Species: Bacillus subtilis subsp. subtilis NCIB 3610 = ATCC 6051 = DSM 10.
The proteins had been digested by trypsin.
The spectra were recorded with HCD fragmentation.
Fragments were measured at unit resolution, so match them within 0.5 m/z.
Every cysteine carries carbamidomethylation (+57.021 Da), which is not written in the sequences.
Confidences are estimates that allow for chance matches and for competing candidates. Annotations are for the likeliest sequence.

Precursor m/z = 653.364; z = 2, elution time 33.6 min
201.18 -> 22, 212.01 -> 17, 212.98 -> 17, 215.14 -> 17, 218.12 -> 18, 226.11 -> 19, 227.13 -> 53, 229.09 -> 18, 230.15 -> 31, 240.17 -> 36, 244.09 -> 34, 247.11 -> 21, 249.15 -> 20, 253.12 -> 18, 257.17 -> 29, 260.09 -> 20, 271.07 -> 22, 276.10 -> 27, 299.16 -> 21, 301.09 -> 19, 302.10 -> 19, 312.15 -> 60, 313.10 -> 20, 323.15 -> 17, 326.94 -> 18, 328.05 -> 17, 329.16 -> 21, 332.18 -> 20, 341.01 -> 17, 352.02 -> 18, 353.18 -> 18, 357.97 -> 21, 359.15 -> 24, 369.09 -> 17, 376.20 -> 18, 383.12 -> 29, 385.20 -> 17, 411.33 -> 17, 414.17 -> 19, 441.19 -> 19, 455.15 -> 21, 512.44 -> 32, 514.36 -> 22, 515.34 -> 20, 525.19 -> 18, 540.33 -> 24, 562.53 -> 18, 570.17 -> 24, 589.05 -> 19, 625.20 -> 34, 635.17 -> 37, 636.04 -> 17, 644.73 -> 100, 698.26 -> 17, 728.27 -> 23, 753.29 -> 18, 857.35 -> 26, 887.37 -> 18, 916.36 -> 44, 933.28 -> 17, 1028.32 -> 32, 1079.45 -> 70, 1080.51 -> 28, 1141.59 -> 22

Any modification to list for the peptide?
No, nothing to report.

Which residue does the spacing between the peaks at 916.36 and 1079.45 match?
They sit 163.09 apart, and that matches tyrosine (Y) (residue mass 163.06).

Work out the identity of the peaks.
227.13: b2; 229.09: y2-NH3; 383.12: y3; 525.19: a4; 540.33: y8++; 625.20: y5; 644.73: prec-H2O++; 753.29: y6; 916.36: y7; 1079.45: y8; 1080.51: y8 13C; 1141.59: b9-H2O

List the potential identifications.
IIYYQLEHVK
Posterior probability: 99%